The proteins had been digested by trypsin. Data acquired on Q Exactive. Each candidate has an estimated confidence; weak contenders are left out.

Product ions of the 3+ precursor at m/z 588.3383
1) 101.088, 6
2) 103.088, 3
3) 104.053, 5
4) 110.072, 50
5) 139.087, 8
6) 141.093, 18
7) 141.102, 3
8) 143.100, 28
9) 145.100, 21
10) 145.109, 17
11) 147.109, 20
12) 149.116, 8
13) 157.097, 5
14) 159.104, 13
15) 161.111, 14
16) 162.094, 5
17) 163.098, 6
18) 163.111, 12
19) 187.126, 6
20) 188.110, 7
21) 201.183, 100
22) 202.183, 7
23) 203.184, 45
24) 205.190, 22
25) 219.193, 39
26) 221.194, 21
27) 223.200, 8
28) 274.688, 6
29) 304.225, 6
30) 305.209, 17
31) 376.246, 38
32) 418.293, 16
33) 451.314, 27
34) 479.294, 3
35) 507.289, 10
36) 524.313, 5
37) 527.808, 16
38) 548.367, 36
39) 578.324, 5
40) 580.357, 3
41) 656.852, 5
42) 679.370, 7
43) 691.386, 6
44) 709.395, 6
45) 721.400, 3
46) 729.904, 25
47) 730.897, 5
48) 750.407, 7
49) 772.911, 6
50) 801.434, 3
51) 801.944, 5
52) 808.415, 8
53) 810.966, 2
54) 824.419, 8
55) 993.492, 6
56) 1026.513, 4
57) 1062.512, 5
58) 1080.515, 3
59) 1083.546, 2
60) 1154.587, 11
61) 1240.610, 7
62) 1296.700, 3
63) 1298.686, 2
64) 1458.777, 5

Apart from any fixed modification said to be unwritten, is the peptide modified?
Yes. Reportable: an iTRAQ 8-plex tag on the N-terminus, an iTRAQ 8-plex tag on K3 and an iTRAQ 8-plex tag on K7.

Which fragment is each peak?
376.246: b1; 451.314: y1; 305.209: tag ion; 527.808: b4 2+; 507.289: b2; 824.419: y4; 709.395: y3; 691.386: y3-H2O; 104.053: Imm-M; 656.852: b6 2+; 580.357: y2; 479.294: a2

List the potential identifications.
[iTRAQ8plex]-AMK[iTRAQ8plex]DEEK[iTRAQ8plex]
Estimated confidence: 0.99
Probable co-eluting peptide: [iTRAQ8plex]-LC[Carbamidomethyl]TEQGSHPK[iTRAQ8plex], 3+, precursor 588.99. Ions: 548.367: y2; 578.324: b2; 679.370: b3; 808.415: b4; 993.492: b6; 1080.515: b7